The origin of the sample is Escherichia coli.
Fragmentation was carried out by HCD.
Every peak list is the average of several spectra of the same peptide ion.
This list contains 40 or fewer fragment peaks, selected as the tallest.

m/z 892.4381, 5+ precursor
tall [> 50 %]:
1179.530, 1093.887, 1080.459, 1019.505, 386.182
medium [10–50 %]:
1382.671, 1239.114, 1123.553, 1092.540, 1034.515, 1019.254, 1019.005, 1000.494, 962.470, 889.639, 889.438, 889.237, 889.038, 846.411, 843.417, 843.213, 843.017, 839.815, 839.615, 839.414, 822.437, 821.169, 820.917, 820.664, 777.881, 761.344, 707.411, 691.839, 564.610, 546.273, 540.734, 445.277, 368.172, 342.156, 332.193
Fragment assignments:
* 332.193 = y3
* 445.277 = y4
* 707.411 = y6
* 822.437 = y7
* 1034.515 = y9
* 546.273 = y10++
* 1382.671 = y13
* 691.839 = y13++
* 777.881 = y15++
* 846.411 = y16++
* 564.610 = y16+++
* 1239.114 = y25++
* 962.470 = y29+++
* 1093.887 = y33+++
* 386.182 = b3
* 761.344 = b6
* 1080.459 = b9
* 540.734 = b9++
* 1179.530 = b10
* 368.172 = b3-H2O
* 889.038 = p-NH3^5
* 889.237 = p-NH3^5 isotope
* 889.438 = p-NH3^5 2nd isotope
* 889.639 = p-NH3^5 3rd isotope
Candidate peptides:
  FTHPFMGFDVPAILGDHVTLDAGTGAVHTAPGHGPDDYVIGQK 90%
Modified residues: none
Intensity explained: 64%
Bond coverage: 15 of 42
Protein match: Isoleucine--tRNA ligase (ileS, P00956)
Location: 306-348
Species: Escherichia coli